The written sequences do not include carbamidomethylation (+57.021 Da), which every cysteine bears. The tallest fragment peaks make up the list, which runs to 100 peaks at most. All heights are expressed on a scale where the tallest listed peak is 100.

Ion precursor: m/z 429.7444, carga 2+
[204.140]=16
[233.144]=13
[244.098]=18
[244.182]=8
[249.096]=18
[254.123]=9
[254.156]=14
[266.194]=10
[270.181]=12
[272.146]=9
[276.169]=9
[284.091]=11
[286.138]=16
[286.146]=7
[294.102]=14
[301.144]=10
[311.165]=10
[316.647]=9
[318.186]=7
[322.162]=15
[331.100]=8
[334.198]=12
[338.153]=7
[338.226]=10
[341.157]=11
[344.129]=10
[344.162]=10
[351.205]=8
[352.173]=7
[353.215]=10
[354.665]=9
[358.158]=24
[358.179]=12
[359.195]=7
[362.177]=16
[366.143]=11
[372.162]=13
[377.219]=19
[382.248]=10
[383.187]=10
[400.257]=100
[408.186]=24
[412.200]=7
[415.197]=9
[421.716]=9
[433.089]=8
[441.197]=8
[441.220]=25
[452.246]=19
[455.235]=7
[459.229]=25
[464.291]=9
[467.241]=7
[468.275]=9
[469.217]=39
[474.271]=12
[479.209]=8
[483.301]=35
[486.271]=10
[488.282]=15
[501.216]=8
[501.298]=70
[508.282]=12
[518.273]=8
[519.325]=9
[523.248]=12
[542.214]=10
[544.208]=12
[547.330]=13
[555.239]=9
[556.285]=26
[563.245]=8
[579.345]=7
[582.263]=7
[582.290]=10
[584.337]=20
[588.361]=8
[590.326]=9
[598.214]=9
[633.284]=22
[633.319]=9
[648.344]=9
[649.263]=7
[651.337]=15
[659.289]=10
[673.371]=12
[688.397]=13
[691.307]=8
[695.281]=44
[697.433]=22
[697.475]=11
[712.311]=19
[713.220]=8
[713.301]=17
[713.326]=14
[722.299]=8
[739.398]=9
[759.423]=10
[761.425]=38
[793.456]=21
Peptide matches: {"PLM(ox)TPVGK": 0.98}
Cleavages seen: 5 of 7
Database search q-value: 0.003
Residues the ladder does not order: V6-K8
Marked peaks:
* 400.257 = y4
* 501.298 = y5
* 761.425 = y7
* 483.301 = y5-H2O
* 556.285 = b5
* 441.220 = b4-H2O
* 459.229 = b4
* 362.177 = internal LM(ox)T
* 358.179 = b3
* 382.248 = y4-H2O
* 648.344 = y6

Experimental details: Proteolysis: trypsin. Instrument used: timsTOF Pro.